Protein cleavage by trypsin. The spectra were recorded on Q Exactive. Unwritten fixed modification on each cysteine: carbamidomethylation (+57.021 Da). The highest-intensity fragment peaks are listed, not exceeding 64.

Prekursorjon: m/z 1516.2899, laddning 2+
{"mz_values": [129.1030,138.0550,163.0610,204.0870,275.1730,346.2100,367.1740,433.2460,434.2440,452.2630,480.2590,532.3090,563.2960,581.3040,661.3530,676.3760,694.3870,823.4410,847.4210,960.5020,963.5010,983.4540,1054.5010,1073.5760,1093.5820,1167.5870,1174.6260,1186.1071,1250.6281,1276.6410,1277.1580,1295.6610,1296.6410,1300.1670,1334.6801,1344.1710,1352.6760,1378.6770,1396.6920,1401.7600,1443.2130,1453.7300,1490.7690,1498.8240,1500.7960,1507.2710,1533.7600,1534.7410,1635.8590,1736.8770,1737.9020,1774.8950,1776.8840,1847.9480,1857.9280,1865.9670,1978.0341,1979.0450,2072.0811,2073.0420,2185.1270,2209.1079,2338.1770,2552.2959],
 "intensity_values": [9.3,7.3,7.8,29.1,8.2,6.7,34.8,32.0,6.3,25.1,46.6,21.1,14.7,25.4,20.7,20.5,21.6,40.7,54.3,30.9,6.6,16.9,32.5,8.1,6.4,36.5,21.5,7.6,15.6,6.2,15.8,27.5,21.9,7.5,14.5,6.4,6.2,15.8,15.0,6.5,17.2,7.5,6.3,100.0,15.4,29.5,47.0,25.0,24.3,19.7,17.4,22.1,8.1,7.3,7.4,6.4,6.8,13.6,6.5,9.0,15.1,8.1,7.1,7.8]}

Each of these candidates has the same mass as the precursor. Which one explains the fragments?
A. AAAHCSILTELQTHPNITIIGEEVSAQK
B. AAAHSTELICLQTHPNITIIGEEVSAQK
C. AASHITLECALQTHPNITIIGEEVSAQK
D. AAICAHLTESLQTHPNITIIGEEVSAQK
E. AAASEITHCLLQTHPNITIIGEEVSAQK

C; AASHITLECALQTHPNITIIGEEVSAQK. Totals of matched b and y ions: 25 for A, 25 for B, 35 for C, 25 for D and 25 for E.

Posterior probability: 99%
Peak annotations: y1-H2O (129.1030); y2 (275.1730); y3 (346.2100); b4 (367.1740); y4 (433.2460); a5 (452.2630); b5 (480.2590); y5 (532.3090); b6-H2O (563.2960); b6 (581.3040); y6 (661.3530); b7-H2O (676.3760); b7 (694.3870); b8 (823.4410); y8 (847.4210); y9 (960.5020); b9 (983.4540); b10 (1054.5010); y10 (1073.5760); b11 (1167.5870); y11 (1174.6260); b22²⁺ (1186.1071); b23²⁺ (1250.6281); y23²⁺ (1276.6410); b12 (1295.6610); b24²⁺ (1300.1670); b25-H2O²⁺ (1334.6801); b13-H2O (1378.6770); b13 (1396.6920); y13 (1401.7600); b27²⁺ (1443.2130); y14 (1498.8240); parent-H2O²⁺ (1507.2710); b14 (1533.7600); y15 (1635.8590); y17-NH3 (1847.9480); b17 (1857.9280); y18 (1978.0341); y18 M+1 (1979.0450); b19 (2072.0811); b20 (2185.1270); y20 (2209.1079); y21 (2338.1770); y23 (2552.2959)